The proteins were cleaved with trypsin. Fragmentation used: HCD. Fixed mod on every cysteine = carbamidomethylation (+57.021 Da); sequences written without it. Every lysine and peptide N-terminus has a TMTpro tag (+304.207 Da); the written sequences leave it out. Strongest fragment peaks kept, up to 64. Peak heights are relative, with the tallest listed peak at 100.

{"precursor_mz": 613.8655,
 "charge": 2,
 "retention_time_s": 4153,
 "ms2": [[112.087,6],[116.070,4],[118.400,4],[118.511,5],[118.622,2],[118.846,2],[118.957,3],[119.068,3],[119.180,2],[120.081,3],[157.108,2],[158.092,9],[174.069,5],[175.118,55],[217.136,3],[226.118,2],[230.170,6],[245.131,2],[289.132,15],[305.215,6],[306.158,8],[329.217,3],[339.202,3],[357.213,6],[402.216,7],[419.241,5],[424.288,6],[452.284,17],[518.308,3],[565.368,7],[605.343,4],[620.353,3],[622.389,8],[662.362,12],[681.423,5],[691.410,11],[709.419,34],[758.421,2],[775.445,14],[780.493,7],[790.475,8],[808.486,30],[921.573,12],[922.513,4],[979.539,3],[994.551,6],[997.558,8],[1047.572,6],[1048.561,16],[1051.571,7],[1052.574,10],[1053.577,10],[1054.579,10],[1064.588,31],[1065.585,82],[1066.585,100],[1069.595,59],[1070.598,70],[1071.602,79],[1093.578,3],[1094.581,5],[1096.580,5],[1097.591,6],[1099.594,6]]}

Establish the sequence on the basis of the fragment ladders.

A precursor at m/z 613.8655 with charge 2+ means a neutral mass of 1225.716 Da.

For the y series, read from the C-terminus and start from water plus a proton (19.018):
y1 175.118: +156.100 = R
y2 306.158: +131.040 = M
y3 419.241: +113.083 = L/I
y4 518.308: +99.067 = V
y5 605.343: +87.035 = S
y6 662.362: +57.019 = G
y7 775.445: +113.083 = L/I
MH+ exceeds the last y ion by 451.28, corresponding to F with the terminal +304.21

b ladder (N-terminus first), start = proton (1.007):
b1 452.284: +451.277 = F with the terminal +304.21
b2 565.368: +113.084 = L/I
b3 622.389: +57.021 = G
b4 709.419: +87.030 = S
b5 808.486: +99.067 = V
b6 921.573: +113.087 = L/I
Difference between MH+ less water and the last b ion: 287.14 = possibly M + R, or T + W (order not shown)

Spectrum assigned to FLGSVIMR (calc. 1225.718 Da). The steps do not tell L from I, so the letters chosen there are not shown by the ladders.

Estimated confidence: very strong
Matched peaks: [(175.118, "y1+"), (306.158, "y2+"), (419.241, "y3+"), (518.308, "y4+"), (605.343, "y5+"), (662.362, "y6+"), (775.445, "y7+"), (452.284, "b1+"), (565.368, "b2+"), (622.389, "b3+"), (709.419, "b4+"), (808.486, "b5+"), (921.573, "b6+"), (157.108, "y1-H2O+"), (158.092, "y1-NH3+"), (289.132, "y2-NH3+"), (402.216, "y3-NH3+"), (758.421, "y7-NH3+"), (691.410, "b4-H2O+"), (790.475, "b5-H2O+"), (424.288, "a1+"), (681.423, "a4+"), (780.493, "a5+"), (357.213, "internal LGSV"), (112.087, "imm(R-NH3)"), (120.081, "imm(F)"), (305.215, "whole tag")]